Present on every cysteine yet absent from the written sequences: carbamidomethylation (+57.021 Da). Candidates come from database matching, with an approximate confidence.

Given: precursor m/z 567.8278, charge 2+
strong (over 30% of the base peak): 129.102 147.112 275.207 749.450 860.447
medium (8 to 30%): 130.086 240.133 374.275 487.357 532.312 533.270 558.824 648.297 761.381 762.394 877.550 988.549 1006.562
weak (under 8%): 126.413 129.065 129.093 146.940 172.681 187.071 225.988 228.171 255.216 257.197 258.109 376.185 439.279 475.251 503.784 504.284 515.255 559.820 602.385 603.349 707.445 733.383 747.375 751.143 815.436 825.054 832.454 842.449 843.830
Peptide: AGEKFDIVKK
Reliability: 99%
Also possible: none
Mods: none; Elemental formula: C52H87N13O15; Precursor error: -3.0 ppm; Matched intensity: 85%; Protein: Arfaptin-2 (ARFIP2, P53365); Protein positions: 89-98; Taxon: Homo sapiens; Observed mass: 1133.641 Da; Residues whose order the peaks leave open: none
Peak assignments:
129.102 → y1-H2O
860.447 → b8
147.112 → y1
749.450 → y6
275.207 → y2
761.381 → b7
648.297 → b6
532.312 → y9^2
130.086 → y1-NH3
877.550 → y7
533.270 → b5
487.357 → y4
558.824 → parent-H2O^2
988.549 → b9
374.275 → y3
832.454 → a8
376.185 → int FDI
602.385 → y5
257.197 → y2-H2O
504.284 → int KFDI
475.251 → int FDIV
439.279 → y7^2
842.449 → b8-H2O
228.171 → int VK
129.065 → b2
733.383 → a7
515.255 → b5-H2O
187.071 → int GE
258.109 → b3

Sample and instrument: Source species: Homo sapiens. Acquired with HCD fragmentation.